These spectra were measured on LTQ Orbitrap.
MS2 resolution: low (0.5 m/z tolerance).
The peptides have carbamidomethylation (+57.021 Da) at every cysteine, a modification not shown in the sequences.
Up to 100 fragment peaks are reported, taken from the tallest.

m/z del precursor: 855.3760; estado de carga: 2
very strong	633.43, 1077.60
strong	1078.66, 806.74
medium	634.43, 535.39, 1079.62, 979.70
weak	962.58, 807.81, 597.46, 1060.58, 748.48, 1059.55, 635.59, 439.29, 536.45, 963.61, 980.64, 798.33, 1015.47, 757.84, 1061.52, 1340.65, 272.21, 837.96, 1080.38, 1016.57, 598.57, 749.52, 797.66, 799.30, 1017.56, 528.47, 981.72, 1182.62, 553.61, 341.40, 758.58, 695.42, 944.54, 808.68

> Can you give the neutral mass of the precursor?
(m/z − 1.00728) × 2 = 1708.737 Da.

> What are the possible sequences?
- NTGRVS[+79.9663]PAVDPPS[+79.9663]PR: confident, 98%

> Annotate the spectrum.
y2 272.21, y3-H3PO4 341.40, y3 439.29, y5-H3PO4 535.39, b6-H3PO4 597.46, b6-H3PO4 isotope 598.57, y5 633.43, y5 isotope 634.43, b6 695.42, y6 748.48, y7-H3PO4 749.52, y14 2+ 798.33, p-H3PO4 2+ 806.74, b9-H2O 944.54, b9 962.58, b9 isotope 963.61, b10-H3PO4 979.70, b10-H3PO4 isotope 980.64, y9 1015.47, y9 isotope 1016.57, b10-H2O 1059.55, b10-NH3 1060.58, b10-NH3 isotope 1061.52, b10 1077.60, b10 isotope 1078.66, b13-H3PO4 1340.65